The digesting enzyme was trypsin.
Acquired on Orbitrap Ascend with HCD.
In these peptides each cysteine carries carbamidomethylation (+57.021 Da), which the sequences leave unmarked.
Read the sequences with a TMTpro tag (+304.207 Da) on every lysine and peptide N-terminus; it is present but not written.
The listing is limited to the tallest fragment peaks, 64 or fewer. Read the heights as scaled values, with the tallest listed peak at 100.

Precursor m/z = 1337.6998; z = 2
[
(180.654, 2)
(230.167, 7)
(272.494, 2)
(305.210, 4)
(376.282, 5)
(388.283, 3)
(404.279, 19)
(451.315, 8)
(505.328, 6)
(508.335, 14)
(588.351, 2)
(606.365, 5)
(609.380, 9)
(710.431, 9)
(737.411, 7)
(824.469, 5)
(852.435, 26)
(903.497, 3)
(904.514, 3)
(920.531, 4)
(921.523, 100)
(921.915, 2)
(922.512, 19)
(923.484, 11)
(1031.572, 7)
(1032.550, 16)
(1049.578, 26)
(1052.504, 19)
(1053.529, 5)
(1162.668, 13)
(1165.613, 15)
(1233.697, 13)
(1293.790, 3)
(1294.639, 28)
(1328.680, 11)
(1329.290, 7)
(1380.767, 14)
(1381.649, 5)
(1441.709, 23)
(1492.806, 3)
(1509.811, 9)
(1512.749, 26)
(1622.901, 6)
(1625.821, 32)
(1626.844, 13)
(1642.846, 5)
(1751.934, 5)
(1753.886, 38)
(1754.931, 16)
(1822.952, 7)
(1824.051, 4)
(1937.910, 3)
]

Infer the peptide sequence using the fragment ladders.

The precursor's neutral mass is 2673.385 Da, given m/z 1337.6998 and charge 2+.

From a start of water plus a proton (19.018), the y ions read from the C-terminal end:
y1 451.315: +432.297 = K(+304.21)
y2 508.335: +57.020 = G
y3 609.380: +101.045 = T
y4 710.431: +101.051 = T
y5 824.469: +114.038 = N
y6 921.523: +97.054 = P
y7 1049.578: +128.055 = Q
y8 1162.668: +113.090 = L/I
y9 1233.697: +71.029 = A
y10 1380.767: +147.070 = F
y11 1509.811: +129.044 = E
y12 1622.901: +113.090 = L/I
y13 1751.934: +129.033 = E
y14 1822.952: +71.018 = A
From the end of the y ladder to the whole peptide (MH+): 851.44 = an unread stretch

b series read N-terminus first; origin at a proton (1.007):
b1 404.279: +403.272 = V with the terminal +304.21
b2 505.328: +101.049 = T
b3 606.365: +101.037 = T
b4 737.411: +131.046 = M
b5 852.435: +115.024 = D
b6 923.484: +71.049 = A
b8 1165.613: +242.129 = a mass that would fit E + L/I
b9 1294.639: +129.026 = E
b10 1441.709: +147.070 = F
b11 1512.749: +71.040 = A
b12 1625.821: +113.072 = L/I
b13 1753.886: +128.065 = Q

Matched peptide: VTTMDAELEFAIQPNTTGK. Calculated mass: 2673.418 Da. The masses do not tell L from I, so that choice is not read from the ladders.

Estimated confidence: 0.99
Explained peaks: 305.210: cleaved tag, 376.282: a1+, 404.279: b1+, 451.315: y1+, 505.328: b2+, 508.335: y2+, 588.351: b3-H2O+, 606.365: b3+, 609.380: y3+, 710.431: y4+, 737.411: b4+, 824.469: y5+, 852.435: b5+, 903.497: y6-H2O+, 904.514: y6-NH3+, 921.523: y6+, 923.484: b6+, 1031.572: y7-H2O+, 1032.550: y7-NH3+, 1049.578: y7+, 1052.504: b7+, 1162.668: y8+, 1165.613: b8+, 1233.697: y9+, 1294.639: b9+, 1328.680: prec-H2O++, 1380.767: y10+, 1441.709: b10+, 1492.806: y11-NH3+, 1509.811: y11+, 1512.749: b11+, 1622.901: y12+, 1625.821: b12+, 1751.934: y13+, 1753.886: b13+, 1822.952: y14+